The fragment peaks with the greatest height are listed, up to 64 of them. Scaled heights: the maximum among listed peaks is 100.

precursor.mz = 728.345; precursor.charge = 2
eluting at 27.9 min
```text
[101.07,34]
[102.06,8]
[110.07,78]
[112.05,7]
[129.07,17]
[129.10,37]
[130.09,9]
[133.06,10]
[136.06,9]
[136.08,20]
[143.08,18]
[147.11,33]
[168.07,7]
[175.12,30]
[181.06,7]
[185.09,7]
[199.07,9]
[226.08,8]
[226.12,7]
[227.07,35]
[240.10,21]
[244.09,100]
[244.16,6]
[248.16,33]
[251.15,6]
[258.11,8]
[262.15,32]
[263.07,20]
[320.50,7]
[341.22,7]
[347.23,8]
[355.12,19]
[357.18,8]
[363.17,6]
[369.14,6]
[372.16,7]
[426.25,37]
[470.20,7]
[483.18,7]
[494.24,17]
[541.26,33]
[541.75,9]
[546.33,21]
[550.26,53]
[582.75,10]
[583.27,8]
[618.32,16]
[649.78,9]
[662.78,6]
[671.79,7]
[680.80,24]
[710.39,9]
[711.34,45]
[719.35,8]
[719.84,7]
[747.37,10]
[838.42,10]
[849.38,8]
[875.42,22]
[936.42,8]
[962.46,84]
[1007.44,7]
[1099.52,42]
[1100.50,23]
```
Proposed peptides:
1) DQIHSQEINESR (confidence 0.99)
Mods: none
Elemental formula: C58H94N20O24
Theoretical neutral mass: 1454.6750 Da
Cleavages seen: 8 of 11
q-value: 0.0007
Protein match: Lamin Dm0 (Lam, P08928)
Position in protein: 231-242
Species: Drosophila melanogaster
Peak identities: 101.07 is imm(Q), 102.06 is imm(E), 110.07 is imm(H), 175.12 is y1, 226.08 is b2-H2O, 227.07 is b2-NH3, 240.10 is internal QE-H2O, 244.09 is b2, 251.15 is internal IH, 258.11 is internal QE, 262.15 is y2, 357.18 is b3, 494.24 is b4, 541.26 is y9-H2O²⁺, 541.75 is y9-NH3²⁺, 550.26 is y9²⁺, 618.32 is y5, 719.35 is parent-H2O²⁺, 719.84 is parent-NH3²⁺, 747.37 is y6, 875.42 is y7, 962.46 is y8, 1099.52 is y9

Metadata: Sample origin: Drosophila melanogaster. Peptides were produced with trypsin as the protease. MS/MS on Q Exactive, fragmentation by HCD.